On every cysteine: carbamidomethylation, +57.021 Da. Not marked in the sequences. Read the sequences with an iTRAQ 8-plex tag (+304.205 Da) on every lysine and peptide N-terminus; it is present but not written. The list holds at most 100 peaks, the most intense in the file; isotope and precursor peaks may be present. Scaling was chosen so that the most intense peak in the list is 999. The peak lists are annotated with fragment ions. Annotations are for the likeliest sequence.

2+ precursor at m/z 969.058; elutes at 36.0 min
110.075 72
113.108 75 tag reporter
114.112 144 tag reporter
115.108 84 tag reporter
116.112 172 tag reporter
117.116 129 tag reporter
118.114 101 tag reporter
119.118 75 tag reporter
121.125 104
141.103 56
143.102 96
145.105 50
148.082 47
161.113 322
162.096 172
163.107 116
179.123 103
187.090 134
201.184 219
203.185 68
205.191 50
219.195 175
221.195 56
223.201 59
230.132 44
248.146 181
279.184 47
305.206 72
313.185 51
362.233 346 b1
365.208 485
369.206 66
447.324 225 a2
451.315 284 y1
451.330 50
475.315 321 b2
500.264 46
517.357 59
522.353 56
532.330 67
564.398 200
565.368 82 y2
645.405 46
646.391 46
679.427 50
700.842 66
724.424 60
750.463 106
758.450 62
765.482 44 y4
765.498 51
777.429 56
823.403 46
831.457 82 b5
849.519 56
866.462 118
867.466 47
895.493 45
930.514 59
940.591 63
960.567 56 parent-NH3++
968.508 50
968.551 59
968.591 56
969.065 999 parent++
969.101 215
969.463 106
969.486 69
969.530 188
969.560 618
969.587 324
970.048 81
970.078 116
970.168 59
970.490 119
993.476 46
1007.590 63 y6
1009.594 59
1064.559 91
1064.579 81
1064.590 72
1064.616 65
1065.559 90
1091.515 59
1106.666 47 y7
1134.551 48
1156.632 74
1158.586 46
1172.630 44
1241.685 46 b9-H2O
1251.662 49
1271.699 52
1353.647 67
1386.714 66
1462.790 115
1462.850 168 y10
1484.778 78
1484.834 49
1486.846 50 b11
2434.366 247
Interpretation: GLPQMVIESINK, probability 0.99
Monoisotopic mass: 1936.1277 Da; Share of listed intensity explained: 31%; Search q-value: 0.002

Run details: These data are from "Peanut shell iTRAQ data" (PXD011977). Taxon: Arachis hypogaea. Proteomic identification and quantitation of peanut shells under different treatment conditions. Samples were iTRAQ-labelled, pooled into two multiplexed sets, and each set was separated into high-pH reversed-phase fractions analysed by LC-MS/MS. Experimental condition: run type: fraction series; material: shell; extract: high-pH reversed-phase peptide fraction; itraq channels: mixed treatment conditions. Cleaved with trypsin. MS instrument: TripleTOF 5600.